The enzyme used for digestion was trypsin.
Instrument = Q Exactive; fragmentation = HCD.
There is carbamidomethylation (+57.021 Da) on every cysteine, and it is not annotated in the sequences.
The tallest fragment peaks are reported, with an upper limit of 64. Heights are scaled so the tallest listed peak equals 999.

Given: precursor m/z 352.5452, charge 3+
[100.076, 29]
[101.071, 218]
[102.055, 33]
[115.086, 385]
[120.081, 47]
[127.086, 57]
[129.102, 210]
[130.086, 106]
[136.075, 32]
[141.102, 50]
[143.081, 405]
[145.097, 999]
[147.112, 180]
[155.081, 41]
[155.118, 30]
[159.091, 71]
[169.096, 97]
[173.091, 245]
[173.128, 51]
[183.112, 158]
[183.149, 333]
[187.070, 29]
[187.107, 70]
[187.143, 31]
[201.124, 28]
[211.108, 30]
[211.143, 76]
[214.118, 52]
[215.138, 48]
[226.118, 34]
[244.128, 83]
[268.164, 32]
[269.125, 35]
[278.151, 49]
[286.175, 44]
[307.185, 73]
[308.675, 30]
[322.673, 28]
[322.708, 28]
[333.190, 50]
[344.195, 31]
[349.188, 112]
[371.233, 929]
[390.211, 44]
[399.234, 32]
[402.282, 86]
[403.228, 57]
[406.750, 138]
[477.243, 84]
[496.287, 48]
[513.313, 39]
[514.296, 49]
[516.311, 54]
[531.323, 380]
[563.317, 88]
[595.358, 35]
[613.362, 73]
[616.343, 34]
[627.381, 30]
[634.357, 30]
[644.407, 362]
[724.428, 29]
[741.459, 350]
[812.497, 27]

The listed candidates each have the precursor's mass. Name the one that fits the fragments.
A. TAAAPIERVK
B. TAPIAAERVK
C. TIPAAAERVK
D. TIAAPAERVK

A, TAAAPIERVK. Count the b and y ions that match: 11 for A, 4 for B, 4 for C and 5 for D.

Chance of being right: 0.99
Fragment ions: 102.055 imm E, 115.086 int(AA-CO), 129.102 y1-H2O, 130.086 y1-NH3, 141.102 int(AP-CO), 143.081 int(AA), 145.097 a2, 147.112 y1, 155.081 b2-H2O, 169.096 int(AP), 173.091 b2, 183.149 int(PI-CO), 211.143 int(PI), 214.118 int(AAA), 226.118 b3-H2O, 244.128 b3, 322.708 y5^2+, 371.233 y6^2+, 399.234 int(IER), 402.282 y3, 406.750 y7^2+, 496.287 int(PIER), 513.313 y4-H2O, 514.296 y4-NH3, 531.323 y4, 595.358 int(PIERV), 627.381 y5-NH3, 644.407 y5, 724.428 y6-NH3, 741.459 y6, 812.497 y7